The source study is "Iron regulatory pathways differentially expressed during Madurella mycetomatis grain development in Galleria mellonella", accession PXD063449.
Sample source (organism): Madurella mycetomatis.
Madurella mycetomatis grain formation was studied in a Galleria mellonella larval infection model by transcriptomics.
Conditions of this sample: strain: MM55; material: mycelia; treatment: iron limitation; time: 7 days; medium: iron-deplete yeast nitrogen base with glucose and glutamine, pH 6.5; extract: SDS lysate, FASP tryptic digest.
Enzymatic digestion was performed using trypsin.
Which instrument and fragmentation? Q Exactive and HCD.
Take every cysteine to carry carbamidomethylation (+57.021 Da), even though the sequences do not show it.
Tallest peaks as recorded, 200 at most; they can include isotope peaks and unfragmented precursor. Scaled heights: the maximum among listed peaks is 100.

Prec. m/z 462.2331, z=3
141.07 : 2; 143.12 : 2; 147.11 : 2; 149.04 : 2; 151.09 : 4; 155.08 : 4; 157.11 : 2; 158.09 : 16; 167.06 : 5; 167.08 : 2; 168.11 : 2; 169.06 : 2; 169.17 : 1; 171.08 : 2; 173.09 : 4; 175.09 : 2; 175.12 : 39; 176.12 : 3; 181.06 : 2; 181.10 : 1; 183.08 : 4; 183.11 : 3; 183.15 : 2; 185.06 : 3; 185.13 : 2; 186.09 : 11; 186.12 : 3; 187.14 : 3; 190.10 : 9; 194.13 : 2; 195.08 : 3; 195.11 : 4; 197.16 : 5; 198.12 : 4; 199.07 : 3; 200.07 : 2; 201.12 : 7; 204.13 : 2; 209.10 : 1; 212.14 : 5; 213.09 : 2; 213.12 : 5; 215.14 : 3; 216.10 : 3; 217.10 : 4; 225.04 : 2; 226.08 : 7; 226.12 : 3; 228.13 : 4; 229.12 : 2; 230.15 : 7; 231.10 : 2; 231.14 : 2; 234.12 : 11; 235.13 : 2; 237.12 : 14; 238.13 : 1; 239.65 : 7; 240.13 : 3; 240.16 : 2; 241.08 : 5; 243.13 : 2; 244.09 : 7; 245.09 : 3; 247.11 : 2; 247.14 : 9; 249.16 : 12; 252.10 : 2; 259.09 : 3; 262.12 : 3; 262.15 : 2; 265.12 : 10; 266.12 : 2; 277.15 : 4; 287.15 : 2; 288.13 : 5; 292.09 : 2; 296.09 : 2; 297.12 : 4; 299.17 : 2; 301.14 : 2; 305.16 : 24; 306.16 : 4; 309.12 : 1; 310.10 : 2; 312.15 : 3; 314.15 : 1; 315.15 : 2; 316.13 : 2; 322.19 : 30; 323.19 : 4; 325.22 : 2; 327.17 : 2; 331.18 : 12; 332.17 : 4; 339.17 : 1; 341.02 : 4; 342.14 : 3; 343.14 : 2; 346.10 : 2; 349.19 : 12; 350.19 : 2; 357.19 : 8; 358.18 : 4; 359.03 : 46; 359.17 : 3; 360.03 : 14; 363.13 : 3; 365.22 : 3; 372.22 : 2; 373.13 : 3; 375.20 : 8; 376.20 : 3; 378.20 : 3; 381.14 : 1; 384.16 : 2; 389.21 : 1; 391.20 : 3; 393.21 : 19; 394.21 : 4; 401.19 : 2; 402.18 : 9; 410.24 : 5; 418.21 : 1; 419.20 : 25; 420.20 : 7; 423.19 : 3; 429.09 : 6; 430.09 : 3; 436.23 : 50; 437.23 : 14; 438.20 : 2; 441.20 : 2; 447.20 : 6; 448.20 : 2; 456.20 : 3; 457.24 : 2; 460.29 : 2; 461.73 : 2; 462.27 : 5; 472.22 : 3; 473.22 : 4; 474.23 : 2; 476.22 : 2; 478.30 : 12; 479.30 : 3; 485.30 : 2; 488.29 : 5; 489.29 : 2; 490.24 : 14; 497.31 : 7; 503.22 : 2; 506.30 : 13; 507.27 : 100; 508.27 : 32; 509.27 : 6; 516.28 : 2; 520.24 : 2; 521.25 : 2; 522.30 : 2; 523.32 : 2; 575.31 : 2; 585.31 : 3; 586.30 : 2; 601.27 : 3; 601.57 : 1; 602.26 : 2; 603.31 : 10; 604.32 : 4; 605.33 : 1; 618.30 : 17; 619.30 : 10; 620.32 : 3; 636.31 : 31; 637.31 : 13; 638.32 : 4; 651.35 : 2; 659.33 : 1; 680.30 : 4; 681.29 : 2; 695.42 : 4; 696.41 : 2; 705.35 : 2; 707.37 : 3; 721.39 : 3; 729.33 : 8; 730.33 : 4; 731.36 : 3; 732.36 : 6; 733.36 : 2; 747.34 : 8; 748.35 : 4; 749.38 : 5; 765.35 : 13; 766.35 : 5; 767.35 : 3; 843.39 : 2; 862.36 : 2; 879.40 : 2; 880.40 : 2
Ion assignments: 175.12 [y1 +R], 322.19 [y2 +F], 436.23 [y3 +N], 507.27 [y4 +A], 636.31 [y5 +E], 765.35 [y6 +E], 879.40 [y7 +N], 230.15 [b2 +KT], 393.21 [b3 +Y], 506.30 [b4 +I], 749.38 [b6 +NE], 157.11 [y1-H2O], 158.09 [y1-NH3], 305.16 [y2-NH3], 419.20 [y3-NH3], 490.24 [y4-NH3], 618.30 [y5-H2O], 747.34 [y6-H2O], 862.36 [y7-NH3], 212.14 [b2-H2O], 213.12 [b2-NH3], 488.29 [b4-H2O], 603.31 [b5-NH3], 732.36 [b6-NH3], 365.22 [a3], 478.30 [a4], 721.39 [a6], 186.09 [int(AN)], 216.10 [int(NE-CO)], 226.08 [int(NE-H2O)], 228.13 [int(IN)], 234.12 [int(NF-CO)], 237.12 [int(TY-CO)], 241.08 [int(EE-H2O)], 244.09 [int(NE)], 247.11 [int(TY-H2O)], 249.16 [int(YI-CO)], 259.09 [int(EE)], 262.12 [int(NF)], 265.12 [int(TY)], 277.15 [int(YI)], 373.13 [int(NEE)], 378.20 [int(TYI)], 391.20 [int(YIN)], 520.24 [int(YINE)], 176.12 [y1 isotope], 235.13 [int(NF-CO) isotope], 238.13 [int(TY-CO) isotope], 306.16 [y2-NH3 isotope], 323.19 [y2 isotope], 394.21 [b3 isotope], 420.20 [y3-NH3 isotope], 437.23 [y3 isotope], 479.30 [a4 isotope], 489.29 [b4-H2O isotope], 508.27 [y4 isotope], 509.27 [y4 2nd isotope], 604.32 [b5-NH3 isotope], 605.33 [b5-NH3 2nd isotope], 619.30 [y5-H2O isotope], 637.31 [y5 isotope], 638.32 [y5 2nd isotope], 733.36 [b6-NH3 isotope], 748.35 [y6-H2O isotope], 766.35 [y6 isotope], 767.35 [y6 2nd isotope], 880.40 [y7 isotope]
Top candidate: KTYINEEANFR
Estimated probability: 99%
Formula: C61H93N17O20 | Theoretical neutral mass: 1383.6783 Da | Mass error: -0.6 ppm | Explained intensity: 61% | Backbone bonds with an ion: 9 of 10 | From protein: Transaldolase (MMYC01_207653, A0A175VW03) | Position in protein: 280-290 | Precursor neutral mass: 1383.677 Da